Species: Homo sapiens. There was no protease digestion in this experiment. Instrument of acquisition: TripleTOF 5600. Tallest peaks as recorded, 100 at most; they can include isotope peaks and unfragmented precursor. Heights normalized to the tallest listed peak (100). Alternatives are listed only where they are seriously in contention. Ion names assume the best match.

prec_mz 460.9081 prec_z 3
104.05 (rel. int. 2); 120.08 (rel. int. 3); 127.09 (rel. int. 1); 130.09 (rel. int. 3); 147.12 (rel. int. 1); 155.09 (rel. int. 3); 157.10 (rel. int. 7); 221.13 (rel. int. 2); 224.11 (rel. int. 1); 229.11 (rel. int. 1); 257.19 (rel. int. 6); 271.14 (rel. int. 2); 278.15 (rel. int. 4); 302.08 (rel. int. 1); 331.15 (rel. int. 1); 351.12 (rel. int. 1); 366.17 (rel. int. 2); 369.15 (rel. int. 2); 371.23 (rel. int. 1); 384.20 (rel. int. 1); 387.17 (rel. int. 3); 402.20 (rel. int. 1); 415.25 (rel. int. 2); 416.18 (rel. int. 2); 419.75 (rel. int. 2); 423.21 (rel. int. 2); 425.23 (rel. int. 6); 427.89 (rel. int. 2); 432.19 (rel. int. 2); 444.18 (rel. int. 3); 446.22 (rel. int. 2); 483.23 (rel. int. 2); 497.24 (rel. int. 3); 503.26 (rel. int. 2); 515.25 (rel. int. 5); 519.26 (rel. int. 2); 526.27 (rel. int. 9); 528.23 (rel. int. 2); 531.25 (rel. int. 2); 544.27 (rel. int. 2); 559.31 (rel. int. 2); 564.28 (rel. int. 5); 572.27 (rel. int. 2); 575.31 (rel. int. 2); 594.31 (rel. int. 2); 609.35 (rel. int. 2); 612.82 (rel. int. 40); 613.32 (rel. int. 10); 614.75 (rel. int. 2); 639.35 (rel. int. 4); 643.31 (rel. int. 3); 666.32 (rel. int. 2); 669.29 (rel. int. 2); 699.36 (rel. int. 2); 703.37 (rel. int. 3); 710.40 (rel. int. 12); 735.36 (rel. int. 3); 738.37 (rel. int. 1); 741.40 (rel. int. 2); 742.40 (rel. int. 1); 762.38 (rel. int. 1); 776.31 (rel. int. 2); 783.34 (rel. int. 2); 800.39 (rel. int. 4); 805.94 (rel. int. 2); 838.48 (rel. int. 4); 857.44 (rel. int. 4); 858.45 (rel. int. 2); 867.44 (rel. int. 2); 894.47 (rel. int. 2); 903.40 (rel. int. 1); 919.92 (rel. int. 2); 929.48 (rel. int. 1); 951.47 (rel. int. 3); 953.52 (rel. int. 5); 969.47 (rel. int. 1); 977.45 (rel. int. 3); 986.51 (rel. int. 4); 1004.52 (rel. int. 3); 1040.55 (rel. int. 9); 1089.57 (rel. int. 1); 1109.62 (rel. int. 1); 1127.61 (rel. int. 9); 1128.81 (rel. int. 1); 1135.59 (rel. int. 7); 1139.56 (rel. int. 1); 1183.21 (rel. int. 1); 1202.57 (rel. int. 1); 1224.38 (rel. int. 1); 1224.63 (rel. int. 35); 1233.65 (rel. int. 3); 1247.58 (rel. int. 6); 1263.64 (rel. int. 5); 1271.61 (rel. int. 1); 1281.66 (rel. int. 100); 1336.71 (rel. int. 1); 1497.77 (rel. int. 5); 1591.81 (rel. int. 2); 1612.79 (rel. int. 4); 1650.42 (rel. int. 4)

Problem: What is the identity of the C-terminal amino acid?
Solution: Lysine (K).

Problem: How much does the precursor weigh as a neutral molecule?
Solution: 1379.702 Da, from (m/z − 1.00728) × 3.

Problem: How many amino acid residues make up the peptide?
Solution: The peptide is 13 residues long.

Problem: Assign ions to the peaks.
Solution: y1+ +K = 147.12, y2+ +M = 278.15, y3+ +F = 425.23, y4+ +T = 526.27, y5+ +L = 639.35, y6+ +A = 710.40, y7+ +K = 838.48, y7++ = 419.75, y8+ +D = 953.52, y9+ +S = 1040.55, y10+ +S = 1127.61, y10++ = 564.28, y11+ +P = 1224.63, y11++ = 612.82, y12+ +G = 1281.66, y12+++ = 427.89, b2+ +VG = 157.10, y1-NH3+ = 130.09, y12-H2O+ = 1263.64, internal SDKA = 402.20, internal PSSDK = 515.25, Imm-M = 104.05, Imm-F = 120.08, y11++ M+1 = 613.32

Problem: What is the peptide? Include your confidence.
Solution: VGPSSDKALTFMK (0.99)